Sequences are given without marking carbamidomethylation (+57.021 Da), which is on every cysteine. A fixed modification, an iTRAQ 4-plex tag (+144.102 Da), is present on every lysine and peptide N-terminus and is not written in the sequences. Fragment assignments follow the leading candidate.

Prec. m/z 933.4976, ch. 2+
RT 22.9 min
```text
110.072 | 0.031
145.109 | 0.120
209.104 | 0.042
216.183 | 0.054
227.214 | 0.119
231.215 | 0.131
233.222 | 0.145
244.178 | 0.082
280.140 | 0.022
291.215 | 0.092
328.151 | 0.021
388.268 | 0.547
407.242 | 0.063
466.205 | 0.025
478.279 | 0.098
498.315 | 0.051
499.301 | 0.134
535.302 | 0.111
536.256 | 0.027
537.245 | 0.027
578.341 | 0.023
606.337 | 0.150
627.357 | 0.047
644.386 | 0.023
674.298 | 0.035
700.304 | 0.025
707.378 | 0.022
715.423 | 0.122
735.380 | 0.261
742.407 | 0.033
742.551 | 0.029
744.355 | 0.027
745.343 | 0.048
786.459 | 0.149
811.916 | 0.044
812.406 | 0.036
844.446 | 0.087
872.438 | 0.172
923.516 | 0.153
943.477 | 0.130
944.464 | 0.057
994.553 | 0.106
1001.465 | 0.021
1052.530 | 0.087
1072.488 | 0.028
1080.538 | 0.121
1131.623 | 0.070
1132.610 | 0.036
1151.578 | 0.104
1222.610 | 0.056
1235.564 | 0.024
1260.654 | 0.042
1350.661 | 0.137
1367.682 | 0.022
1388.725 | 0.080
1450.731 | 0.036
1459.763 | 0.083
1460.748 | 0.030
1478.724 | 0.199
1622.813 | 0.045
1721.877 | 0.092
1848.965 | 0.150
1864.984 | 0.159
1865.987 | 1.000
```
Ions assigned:
  110.072 imm(H)
  145.109 whole tag
  209.104 internal HA
  216.183 a1+
  244.178 b1+
  280.140 internal AHA
  291.215 y1+
  388.268 y2+
  407.242 b2+
  478.279 b3+
  498.315 y3-H2O+
  499.301 y3-NH3+
  535.302 b4+
  578.341 a5+
  606.337 b5+
  627.357 y4-NH3+
  644.386 y4+
  715.423 y5+
  735.380 b6+
  786.459 y6+
  811.916 y14++
  844.446 a7+
  872.438 b7+
  923.516 y7+
  943.477 b8+
  994.553 y8+
  1080.538 b9+
  1131.623 y9+
  1151.578 b10+
  1222.610 b11+
  1260.654 y10+
  1350.661 b12+
  1388.725 y12+
  1450.731 a13+
  1459.763 y13+
  1478.724 b13+
  1622.813 y14+
  1865.987 p+
First choice: VYAGAEHAHAAQQPK [99%]
Molecular formula: C77[13C]6H128N24[15N]2O23; Precursor error: +1.0 ppm; Cleavages seen: 14 of 14; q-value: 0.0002; Organism: Neisseria gonorrhoeae; Measured neutral mass: 1864.981 Da; Order not fixed by the main ion series: none

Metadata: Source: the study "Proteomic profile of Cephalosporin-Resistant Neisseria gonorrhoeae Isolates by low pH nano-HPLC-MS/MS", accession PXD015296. Organism of origin: Neisseria gonorrhoeae. Experimental condition: material: cells; medium: GC agar; time: 20 h growth; extract: whole-cell lysate, tryptic peptides; itraq channels: reference strain ATCC 49226 (114) and three cephalosporin-resistant clinical isolates (115, 116, 117). Proteolysis: trypsin. MS/MS acquired on Q Exactive.